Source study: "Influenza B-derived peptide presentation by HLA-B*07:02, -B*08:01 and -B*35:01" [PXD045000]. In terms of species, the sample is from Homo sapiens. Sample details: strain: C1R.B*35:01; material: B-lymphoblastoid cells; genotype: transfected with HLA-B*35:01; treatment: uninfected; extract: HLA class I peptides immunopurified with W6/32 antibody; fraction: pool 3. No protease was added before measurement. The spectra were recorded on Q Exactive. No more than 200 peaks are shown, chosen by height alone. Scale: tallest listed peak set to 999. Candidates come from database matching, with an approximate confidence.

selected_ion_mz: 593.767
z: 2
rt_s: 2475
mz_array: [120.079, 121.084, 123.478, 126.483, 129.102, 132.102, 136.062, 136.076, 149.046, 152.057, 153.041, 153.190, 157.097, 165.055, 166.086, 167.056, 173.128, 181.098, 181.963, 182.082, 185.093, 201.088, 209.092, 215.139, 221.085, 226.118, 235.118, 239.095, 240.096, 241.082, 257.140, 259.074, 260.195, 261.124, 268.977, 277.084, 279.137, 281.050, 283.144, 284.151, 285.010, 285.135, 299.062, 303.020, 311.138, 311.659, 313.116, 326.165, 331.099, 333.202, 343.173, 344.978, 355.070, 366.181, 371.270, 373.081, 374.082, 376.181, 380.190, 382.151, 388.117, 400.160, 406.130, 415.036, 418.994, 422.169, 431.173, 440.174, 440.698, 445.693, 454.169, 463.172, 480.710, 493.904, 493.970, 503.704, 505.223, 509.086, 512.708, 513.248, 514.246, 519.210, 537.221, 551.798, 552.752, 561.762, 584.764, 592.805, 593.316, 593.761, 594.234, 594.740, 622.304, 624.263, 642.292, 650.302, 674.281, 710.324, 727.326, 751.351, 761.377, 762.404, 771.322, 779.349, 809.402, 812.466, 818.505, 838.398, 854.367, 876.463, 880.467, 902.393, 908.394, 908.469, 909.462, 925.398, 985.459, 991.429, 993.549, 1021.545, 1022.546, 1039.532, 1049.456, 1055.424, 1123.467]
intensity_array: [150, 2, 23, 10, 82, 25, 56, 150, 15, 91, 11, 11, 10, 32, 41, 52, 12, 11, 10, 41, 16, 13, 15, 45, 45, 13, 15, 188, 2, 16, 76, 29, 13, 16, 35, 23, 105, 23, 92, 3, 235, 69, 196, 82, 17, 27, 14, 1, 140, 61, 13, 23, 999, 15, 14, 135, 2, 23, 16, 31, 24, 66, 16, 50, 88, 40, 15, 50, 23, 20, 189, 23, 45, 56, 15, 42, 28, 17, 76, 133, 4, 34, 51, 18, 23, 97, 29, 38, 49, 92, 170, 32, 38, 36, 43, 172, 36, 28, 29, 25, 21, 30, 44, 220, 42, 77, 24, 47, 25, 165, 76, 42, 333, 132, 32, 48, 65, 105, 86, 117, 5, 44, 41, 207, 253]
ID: HFDLHEEM(ox)L
ID confidence: 99%
Other possibilities: none close
PTMs: oxidation on M8 | Monoisotopic mass: 1185.5125 Da | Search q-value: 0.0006 | From protein: PAN2-PAN3 deadenylation complex catalytic subunit PAN2 (PAN2, Q504Q3) | Species: Homo sapiens | Order not shown by the fragments: none
What each peak is:
imm(F): 120.079
y_1: 132.102
y_2-CH4SO: 215.139
a_2: 257.140
y_2-H2O: 261.124
y_2: 279.137
b_2: 285.135
LHE internal: 380.190
b_3-H2O: 382.151
EEM(ox)-H2O internal: 388.117
b_3: 400.160
EEM(ox) internal: 406.130
b_7-H2O²⁺: 445.693
b_4: 513.248
y_4-H2O: 519.210
y_4: 537.221
precursor-CH4SO²⁺: 561.762
precursor-H2O²⁺: 584.764
precursor²⁺: 593.761
a_5: 622.304
b_5: 650.302
y_5: 674.281
a_6: 751.351
b_6: 779.349
y_7-CH4SO: 838.398
y_7: 902.393
b_7: 908.394
y_8-CH4SO: 985.459
b_8-CH4SO: 991.429
y_8: 1049.456
b_8: 1055.424